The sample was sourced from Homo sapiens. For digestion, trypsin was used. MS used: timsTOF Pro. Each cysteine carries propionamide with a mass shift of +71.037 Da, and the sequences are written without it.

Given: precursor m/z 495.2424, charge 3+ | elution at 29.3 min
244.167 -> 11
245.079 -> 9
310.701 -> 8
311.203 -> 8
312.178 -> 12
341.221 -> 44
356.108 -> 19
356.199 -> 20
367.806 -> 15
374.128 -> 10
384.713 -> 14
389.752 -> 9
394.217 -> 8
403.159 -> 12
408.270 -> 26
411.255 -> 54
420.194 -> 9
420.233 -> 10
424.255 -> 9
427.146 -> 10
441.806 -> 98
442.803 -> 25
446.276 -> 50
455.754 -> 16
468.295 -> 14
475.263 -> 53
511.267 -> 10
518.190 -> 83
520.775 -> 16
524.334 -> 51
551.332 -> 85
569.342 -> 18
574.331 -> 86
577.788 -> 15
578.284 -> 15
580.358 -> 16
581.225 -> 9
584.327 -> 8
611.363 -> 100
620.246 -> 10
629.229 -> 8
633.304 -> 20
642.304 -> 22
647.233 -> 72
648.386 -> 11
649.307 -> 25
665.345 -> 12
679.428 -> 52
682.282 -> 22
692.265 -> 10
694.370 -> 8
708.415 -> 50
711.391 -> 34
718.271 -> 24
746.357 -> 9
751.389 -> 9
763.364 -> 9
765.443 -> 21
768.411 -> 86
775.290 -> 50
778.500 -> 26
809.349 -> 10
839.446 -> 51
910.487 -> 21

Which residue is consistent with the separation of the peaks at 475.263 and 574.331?
Spacing 99.068 -> valine (V), residue mass 99.068.

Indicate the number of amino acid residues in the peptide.
14 residues.

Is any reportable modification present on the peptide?
No reportable modification.

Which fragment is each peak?
ion	m/z
y4	475.26
y5 +V	574.33
y6 +H	711.39
y6++	356.20
y7 +G	768.41
y7++	384.71
y8 +A	839.45
y8++	420.23
y9 +A	910.49
y11++ +DE	577.79
y12++ +E	642.30
y6-NH3	694.37
y7-NH3	751.39
y10-H2O++	511.27
y12-H2O++	633.30
y11++ M+1	578.28

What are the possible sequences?
* SLEDEAAGHVTQAR - very high

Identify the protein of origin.
Isoform Fetal-tau of Microtubule-associated protein tau (MAPT, P10636-2), residues 55 to 68 (not unique: other genes encoding it, 3).

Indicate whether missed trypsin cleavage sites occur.
None present.